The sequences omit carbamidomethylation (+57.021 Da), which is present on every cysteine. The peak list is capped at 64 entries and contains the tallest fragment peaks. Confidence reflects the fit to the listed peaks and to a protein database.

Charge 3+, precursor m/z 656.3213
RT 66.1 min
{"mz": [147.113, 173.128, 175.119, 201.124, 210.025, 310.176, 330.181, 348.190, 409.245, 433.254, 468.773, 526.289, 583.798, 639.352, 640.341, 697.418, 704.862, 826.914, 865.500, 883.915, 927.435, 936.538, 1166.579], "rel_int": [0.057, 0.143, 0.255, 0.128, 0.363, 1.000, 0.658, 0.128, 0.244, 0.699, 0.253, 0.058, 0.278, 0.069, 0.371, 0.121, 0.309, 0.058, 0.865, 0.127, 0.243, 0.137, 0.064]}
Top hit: LSDNEELDDAPASAHVKR
Estimated probability: 99%
PTMs: none | Calculated monoisotopic mass: 1965.9392 Da | Explained intensity: 58% | Bonds covered: 9 of 17 | Neutral mass: 1965.942 Da
Labelled peaks: 173.13: a2, 175.12: y1, 201.12: b2, 433.25: y8^2, 468.77: y9^2, 526.29: y10^2, 583.80: y11^2, 640.34: y12^2, 704.86: y13^2, 865.50: y8, 883.92: y16^2, 927.44: y17^2, 936.54: y9

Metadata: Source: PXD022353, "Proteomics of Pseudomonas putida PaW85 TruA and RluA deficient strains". Organism of origin: Pseudomonas putida KT2440. Recorded for this sample: strain: PaW85 (KT2440 isogenic); material: whole cells; genotype: rluA deletion; medium: M9 glucose + casamino acids; time: mid-log phase. Proteolytic enzyme: trypsin. Instrument of acquisition: LTQ Orbitrap XL.